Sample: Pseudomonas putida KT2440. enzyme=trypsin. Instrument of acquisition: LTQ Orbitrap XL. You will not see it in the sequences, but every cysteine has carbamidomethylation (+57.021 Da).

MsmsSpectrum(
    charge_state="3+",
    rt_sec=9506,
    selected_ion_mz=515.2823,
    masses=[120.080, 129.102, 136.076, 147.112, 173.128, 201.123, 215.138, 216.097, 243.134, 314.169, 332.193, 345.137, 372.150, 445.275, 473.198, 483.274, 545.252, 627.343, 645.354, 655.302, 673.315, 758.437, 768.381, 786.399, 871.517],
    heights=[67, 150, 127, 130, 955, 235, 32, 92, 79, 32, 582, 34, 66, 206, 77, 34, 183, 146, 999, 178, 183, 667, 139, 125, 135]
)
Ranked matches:
* SLTNEQIIEAIGQK [confident, 99%]
Modified residues: none | Precursor error: -0.2 ppm | Explained intensity: 96% | Backbone bonds with an ion: 8 of 13 | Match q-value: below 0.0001 | From protein: Large ribosomal subunit protein bL12 (rplL, P0A157) | Residues: 2-15 | Organism: Pseudomonas putida | Precursor neutral mass: 1542.825 Da | Residues the ladder does not order: S1-L2, T3-E5, E9-A10, G12-Q13
Annotation: 129.10: y1-H2O, 147.11: y1, 173.13: a2, 201.12: b2, 215.14: internal LT, 216.10: internal TN, 243.13: internal IE, 314.17: internal IEA, 332.19: y3, 345.14: internal TNE, 372.15: internal NEQ, 445.28: y4, 473.20: internal TNEQ, 545.25: b5, 627.34: y6-H2O, 645.35: y6, 655.30: b6-H2O, 673.32: b6, 758.44: y7, 768.38: b7-H2O, 786.40: b7, 871.52: y8